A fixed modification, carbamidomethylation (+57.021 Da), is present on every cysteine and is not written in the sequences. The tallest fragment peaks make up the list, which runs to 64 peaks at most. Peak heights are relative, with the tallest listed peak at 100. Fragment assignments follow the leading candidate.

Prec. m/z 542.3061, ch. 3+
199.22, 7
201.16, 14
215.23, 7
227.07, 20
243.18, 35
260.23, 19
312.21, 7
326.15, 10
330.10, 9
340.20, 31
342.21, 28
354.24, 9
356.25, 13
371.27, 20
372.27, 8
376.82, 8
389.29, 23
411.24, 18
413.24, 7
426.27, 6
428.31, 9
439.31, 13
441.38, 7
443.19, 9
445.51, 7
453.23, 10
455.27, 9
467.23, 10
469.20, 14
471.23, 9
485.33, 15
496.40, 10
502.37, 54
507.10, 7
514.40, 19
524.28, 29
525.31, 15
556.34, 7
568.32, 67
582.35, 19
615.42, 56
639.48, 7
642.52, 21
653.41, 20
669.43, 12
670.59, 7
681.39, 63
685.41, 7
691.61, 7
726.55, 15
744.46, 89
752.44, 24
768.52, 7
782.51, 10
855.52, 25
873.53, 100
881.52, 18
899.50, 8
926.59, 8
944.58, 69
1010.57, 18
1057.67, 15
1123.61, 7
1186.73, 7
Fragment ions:
| m/z | ion |
|---|---|
| 260.23 | y2 |
| 389.29 | y3 |
| 502.37 | y4 |
| 615.42 | y5 |
| 744.46 | y6 |
| 873.53 | y7 |
| 944.58 | y8 |
| 1057.67 | y9 |
| 1186.73 | y10 |
| 642.52 | y11^2+ |
| 243.18 | b2 |
| 342.21 | b3 |
| 439.31 | b4 |
| 568.32 | b5 |
| 681.39 | b6 |
| 752.44 | b7 |
| 376.82 | b7^2+ |
| 881.52 | b8 |
| 441.38 | b8^2+ |
| 1010.57 | b9 |
| 1123.61 | b10 |
| 371.27 | y3-18 |
| 485.33 | y4-17 |
| 726.55 | y6-18 |
| 855.52 | y7-18 |
| 428.31 | y7-18^2+ |
| 926.59 | y8-18 |
| 215.23 | a2 |
| 653.41 | a6 |
Possible sequences:
#1 IEVPEIAEELIEIK - 99%
Mods: none
Monoisotopic mass: 1623.8971 Da
Cleavages seen: 11 of 13
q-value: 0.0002
Precursor neutral mass: 1623.896 Da
Residues the ladder does not order: I1-E2, I13-K14

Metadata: Cell pellet bead-beaten in RIPA buffer; proteins separated on 3-8% Tris-acetate gel, silver-stained, sliced by size range, reduced, alkylated, trypsin-digested in gel; nanoLC-MS/MS on Orbitrap Fusion Lumos. The protease here was trypsin. Which instrument? Orbitrap Fusion Lumos. MS2 resolution: low (0.5 m/z tolerance).